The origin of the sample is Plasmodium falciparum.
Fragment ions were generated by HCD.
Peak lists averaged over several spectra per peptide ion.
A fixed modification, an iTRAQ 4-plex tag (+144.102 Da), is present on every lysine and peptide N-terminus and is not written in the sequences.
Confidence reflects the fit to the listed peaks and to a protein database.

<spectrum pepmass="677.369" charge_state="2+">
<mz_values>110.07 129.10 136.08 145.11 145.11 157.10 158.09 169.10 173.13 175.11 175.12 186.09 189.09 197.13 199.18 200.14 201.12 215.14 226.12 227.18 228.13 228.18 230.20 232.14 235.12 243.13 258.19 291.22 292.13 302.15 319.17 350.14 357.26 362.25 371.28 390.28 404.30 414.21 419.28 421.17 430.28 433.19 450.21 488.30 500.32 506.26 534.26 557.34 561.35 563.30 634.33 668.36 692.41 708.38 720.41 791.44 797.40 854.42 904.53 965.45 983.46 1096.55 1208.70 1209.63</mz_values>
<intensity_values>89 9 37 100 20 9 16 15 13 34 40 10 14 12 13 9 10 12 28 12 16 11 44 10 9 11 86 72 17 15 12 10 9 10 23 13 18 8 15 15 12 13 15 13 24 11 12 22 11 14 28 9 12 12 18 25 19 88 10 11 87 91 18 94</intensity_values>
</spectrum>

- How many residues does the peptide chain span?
  Peptide length = 11 residues.

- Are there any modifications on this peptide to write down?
  Modifications to report: none.

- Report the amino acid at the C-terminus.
  R, arginine.

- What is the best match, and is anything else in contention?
  * LIEGYAIMSGR [almost certain]

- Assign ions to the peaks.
  175.12 y1 +R, 232.14 y2 +G, 319.17 y3 +S, 450.21 y4 +M, 563.30 y5 +I, 634.33 y6 +A, 797.40 y7 +Y, 854.42 y8 +G, 983.46 y9 +E, 1096.55 y10 +I, 258.19 b1 +L, 371.28 b2 +I, 500.32 b3 +E, 557.34 b4 +G, 720.41 b5 +Y, 791.44 b6 +A, 904.53 b7 +I, 158.09 y1-NH3, 302.15 y3-NH3, 433.19 y4-NH3, 965.45 y9-H2O, 230.20 a1, 692.41 a5, 668.36 precursor-H2O 2+, 215.14 internal IE-CO, 243.13 internal IE, 292.13 internal GYA, 350.14 internal EGY, 421.17 internal EGYA, 136.08 imm Y, 145.11 tag ion